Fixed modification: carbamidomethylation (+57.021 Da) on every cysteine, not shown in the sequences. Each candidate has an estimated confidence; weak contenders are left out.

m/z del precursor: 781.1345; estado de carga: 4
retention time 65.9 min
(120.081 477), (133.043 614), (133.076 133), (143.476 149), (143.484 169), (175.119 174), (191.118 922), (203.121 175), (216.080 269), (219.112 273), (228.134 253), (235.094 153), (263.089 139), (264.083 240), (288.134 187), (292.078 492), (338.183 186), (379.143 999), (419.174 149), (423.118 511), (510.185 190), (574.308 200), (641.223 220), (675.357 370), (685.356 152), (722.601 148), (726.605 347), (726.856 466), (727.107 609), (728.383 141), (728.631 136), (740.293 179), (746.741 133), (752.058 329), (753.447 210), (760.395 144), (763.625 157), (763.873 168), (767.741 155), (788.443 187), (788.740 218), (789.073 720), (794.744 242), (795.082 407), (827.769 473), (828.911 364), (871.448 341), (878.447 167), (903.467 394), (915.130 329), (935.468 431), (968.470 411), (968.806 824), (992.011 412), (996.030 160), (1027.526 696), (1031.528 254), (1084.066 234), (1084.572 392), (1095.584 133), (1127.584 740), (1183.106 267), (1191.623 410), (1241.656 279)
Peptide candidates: {"AFCMMVQSLAINVHDLM[Oxidation]LQDITHVYR": "99%"}
Precursor mass error: +2.3 ppm
Residues whose order the peaks leave open: A1-F2, H14-L18, H23-V24
Annotated peaks: [(379.143, "b_3"), (191.118, "a_2"), (968.806, "y_24+++ isotope"), (1127.584, "y_19++"), (1027.526, "y_17++"), (133.043, "immonium C(cam)"), (727.107, "y_24++++ 2nd isotope"), (423.118, "int. CMM"), (292.078, "int. CM"), (120.081, "immonium F"), (827.769, "y_21+++"), (726.856, "y_24++++ isotope"), (935.468, "y_15++"), (992.011, "y_16++"), (968.470, "y_24+++"), (1191.623, "y_20++"), (795.082, "y_20+++ isotope"), (903.467, "y_7"), (1084.572, "y_18++ isotope"), (675.357, "y_5"), (828.911, "y_13++"), (726.605, "y_24++++"), (871.448, "y_22+++"), (752.058, "y_19+++"), (915.130, "y_23+++"), (219.112, "b_2"), (1183.106, "y_20-NH3++"), (1031.528, "y_8"), (228.134, "int. VQ"), (794.744, "y_20+++"), (264.083, "int. CM-CO"), (1084.066, "y_18++"), (641.223, "b_5"), (574.308, "y_4"), (510.185, "b_4"), (788.443, "y_6"), (338.183, "y_2"), (740.293, "b_6"), (175.119, "y_1"), (878.447, "y_14++"), (235.094, "int. MM-CO"), (685.356, "y_17+++"), (263.089, "int. MM"), (1095.584, "y_19-CH4SO++")]

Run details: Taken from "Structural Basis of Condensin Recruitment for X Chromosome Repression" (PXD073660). The sample material stems from Caenorhabditis elegans. Recorded for this sample: treatment: BS3 cross-linking; dose: 0.5 mM BS3; extract: in-gel trypsin digest of cross-linked bands. Digestion protease: trypsin. Instrument of acquisition: Orbitrap Ascend.